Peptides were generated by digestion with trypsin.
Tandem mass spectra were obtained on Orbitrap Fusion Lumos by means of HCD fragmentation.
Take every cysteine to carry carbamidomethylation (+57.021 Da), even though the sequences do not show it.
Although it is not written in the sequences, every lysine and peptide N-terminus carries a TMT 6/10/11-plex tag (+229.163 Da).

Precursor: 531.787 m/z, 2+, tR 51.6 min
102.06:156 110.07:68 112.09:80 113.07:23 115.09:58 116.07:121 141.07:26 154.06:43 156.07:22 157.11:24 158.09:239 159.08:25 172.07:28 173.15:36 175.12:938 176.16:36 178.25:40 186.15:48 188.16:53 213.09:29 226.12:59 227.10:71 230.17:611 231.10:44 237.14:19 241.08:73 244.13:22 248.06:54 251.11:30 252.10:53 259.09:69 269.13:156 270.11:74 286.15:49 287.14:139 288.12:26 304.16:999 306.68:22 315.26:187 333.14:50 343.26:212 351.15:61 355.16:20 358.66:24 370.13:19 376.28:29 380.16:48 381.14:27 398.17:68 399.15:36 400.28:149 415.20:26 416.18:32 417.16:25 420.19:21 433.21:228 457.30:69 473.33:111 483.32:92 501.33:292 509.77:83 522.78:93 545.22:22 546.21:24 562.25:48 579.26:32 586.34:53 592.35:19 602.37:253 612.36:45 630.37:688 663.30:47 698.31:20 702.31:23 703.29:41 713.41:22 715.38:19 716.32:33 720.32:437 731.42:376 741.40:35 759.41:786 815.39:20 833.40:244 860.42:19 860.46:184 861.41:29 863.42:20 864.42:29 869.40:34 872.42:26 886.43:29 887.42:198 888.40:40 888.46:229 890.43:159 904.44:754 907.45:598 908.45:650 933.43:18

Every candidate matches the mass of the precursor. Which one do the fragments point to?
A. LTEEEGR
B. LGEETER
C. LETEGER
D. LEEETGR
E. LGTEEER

E, sequence LGTEEER. Count the b and y ions that match: 4 for A, 8 for B, 6 for C, 4 for D and 12 for E.

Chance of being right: 0.99
Explained peaks: 102.06 Imm-E, 112.09 Imm-R-17, 141.07 internal-GT-18, 157.11 y1-18, 158.09 y1-17, 159.08 internal-GT, 175.12 y1, 213.09 internal-TE-18, 230.17 intact tag, 231.10 internal-TE, 241.08 internal-EE-18, 259.09 internal-EE, 270.11 internal-GTE-18, 286.15 y2-18, 287.14 y2-17, 288.12 internal-GTE, 304.16 y2, 315.26 a1, 343.26 b1, 400.28 b2, 415.20 y3-18, 416.18 y3-17, 417.16 internal-GTEE, 433.21 y3, 473.33 a3, 483.32 b3-18, 501.33 b3, 522.78 precursor-18^2, 545.22 y4-17, 562.25 y4, 602.37 a4, 612.36 b4-18, 630.37 b4, 663.30 y5, 702.31 y6-18, 703.29 y6-17, 720.32 y6, 731.42 a5, 741.40 b5-18, 759.41 b5, 860.46 a6, 888.46 b6